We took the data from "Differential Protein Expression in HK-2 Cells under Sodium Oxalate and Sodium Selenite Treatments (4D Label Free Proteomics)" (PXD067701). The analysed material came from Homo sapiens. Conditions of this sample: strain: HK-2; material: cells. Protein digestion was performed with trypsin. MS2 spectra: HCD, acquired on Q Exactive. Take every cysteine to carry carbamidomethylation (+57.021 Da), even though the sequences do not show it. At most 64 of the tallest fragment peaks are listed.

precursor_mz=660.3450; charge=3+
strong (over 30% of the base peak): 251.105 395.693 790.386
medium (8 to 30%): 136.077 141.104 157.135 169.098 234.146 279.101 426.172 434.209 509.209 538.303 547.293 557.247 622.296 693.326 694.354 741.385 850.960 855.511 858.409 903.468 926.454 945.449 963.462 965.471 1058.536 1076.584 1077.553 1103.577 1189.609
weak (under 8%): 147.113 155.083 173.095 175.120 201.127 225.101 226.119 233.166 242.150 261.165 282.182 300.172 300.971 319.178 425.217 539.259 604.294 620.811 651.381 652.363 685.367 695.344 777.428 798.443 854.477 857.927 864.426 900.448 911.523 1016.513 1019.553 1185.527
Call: DYFLLSHSLLPALCDSK
Match confidence: 99%
PTMs: only the fixed ones
Molecular formula: C90H139N21O27S
Monoisotopic mass: 1977.9870 Da
Cleavages seen: 13 of 16
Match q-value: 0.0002
Taxon: Homo sapiens
Precursor neutral mass: 1978.013 Da
Residues the ladder does not order: D1-Y2, L5-S6, C14-D15
Matched peaks:
136.08: immonium Y
141.10: PA-CO internal
147.11: y1
169.10: PA internal
201.13: LS internal
225.10: SH internal
234.15: y2
251.11: a2
279.10: b2
282.18: LPA internal
395.69: y7++
425.22: LSHS internal
426.17: b3
509.21: y4
539.26: b4
620.81: y11++
622.30: y5
693.33: y6
777.43: y14++
790.39: y7
850.96: y15++
858.41: b7-H2O
864.43: b15-H2O++
903.47: y8
945.45: b8-H2O
963.46: b8
1058.54: b9-H2O
1103.58: y10
1189.61: b10